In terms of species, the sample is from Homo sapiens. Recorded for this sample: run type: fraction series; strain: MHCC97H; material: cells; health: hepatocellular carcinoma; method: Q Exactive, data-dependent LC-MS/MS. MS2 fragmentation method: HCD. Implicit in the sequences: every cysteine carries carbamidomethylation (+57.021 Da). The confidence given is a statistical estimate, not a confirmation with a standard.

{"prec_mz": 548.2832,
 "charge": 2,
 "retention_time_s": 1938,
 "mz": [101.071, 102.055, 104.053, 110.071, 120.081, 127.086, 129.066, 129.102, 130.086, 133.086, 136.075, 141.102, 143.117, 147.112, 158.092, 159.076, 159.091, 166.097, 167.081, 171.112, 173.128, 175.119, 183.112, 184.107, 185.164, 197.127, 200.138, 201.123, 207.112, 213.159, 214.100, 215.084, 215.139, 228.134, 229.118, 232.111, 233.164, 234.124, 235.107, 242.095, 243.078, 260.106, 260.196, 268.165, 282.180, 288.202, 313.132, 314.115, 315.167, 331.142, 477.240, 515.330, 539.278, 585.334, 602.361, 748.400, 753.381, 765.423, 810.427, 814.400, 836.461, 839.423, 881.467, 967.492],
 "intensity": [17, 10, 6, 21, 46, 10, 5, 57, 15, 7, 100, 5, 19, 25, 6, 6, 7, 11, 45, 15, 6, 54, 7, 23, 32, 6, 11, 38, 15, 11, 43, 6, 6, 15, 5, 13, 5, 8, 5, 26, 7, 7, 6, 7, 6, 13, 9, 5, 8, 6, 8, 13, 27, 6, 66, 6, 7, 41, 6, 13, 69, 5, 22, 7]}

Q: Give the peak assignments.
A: a1 101.071, imm M 104.053, imm Y 136.075, y1-NH3 158.092, y1 175.119, int. NL-CO 200.138, int. AY-CO 207.112, int. NL 228.134, a2 232.111, int. AY 235.107, b2-H2O 242.095, b2-NH3 243.078, b2 260.106, y2 288.202, b3-H2O 313.132, b3-NH3 314.115, int. SNL 315.167, b3 331.142, y4 515.330, precursor-H2O(2+) 539.278, y5-NH3 585.334, y5 602.361, y6-NH3 748.400, y6 765.423, y7 836.461, y8 967.492

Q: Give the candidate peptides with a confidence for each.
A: QMAYSNLLR (99%)

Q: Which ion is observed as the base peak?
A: The ion observed at m/z 136.075 is imm Y. It represents the immonium ion of tyrosine.

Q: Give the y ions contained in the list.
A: y1, y2, y4, y5, y6, y7 and y8.

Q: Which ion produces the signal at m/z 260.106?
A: The peak at m/z 260.106 comes from b2, that is, the first 2 residues (QM), charge 1+.

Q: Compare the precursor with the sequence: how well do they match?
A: Theoretical m/z = 548.2844, thus error = -2.2 ppm.